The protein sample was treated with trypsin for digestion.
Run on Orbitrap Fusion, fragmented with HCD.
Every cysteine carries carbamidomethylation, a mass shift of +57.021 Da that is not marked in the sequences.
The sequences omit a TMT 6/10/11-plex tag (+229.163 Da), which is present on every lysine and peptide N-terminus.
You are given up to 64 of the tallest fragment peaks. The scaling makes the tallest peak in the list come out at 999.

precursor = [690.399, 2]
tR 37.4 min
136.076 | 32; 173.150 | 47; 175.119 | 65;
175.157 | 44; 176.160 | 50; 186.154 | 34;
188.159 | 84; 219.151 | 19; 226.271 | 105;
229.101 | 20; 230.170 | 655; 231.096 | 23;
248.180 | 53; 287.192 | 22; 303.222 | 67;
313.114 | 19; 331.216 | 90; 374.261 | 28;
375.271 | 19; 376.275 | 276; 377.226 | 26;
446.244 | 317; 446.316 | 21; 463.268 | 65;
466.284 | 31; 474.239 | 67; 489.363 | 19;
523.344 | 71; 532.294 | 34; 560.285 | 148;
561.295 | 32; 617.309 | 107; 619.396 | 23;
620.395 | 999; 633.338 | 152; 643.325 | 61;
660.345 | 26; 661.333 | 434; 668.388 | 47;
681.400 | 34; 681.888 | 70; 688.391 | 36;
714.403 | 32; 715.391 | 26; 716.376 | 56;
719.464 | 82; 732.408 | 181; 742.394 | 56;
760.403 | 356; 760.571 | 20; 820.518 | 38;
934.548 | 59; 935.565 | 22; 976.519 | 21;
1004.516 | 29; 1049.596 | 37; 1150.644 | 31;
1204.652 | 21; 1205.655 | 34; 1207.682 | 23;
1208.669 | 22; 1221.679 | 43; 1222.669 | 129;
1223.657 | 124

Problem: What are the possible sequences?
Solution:
#1 TDNTVPFK (prob. 99%)

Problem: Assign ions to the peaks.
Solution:
- intact tag, 230.170
- a1, 303.222
- b1, 331.216
- y1, 376.275
- b2, 446.244
- y2, 523.344
- a3, 532.294
- b3, 560.285
- y3, 620.395
- a4, 633.338
- b4-H2O, 643.325
- b4, 661.333
- precursor-H2O++, 681.400
- precursor-NH3++, 681.888
- y4, 719.464
- a5, 732.408
- b5-H2O, 742.394
- b5, 760.403
- y5, 820.518
- y6, 934.548
- b7, 1004.516
- y7, 1049.596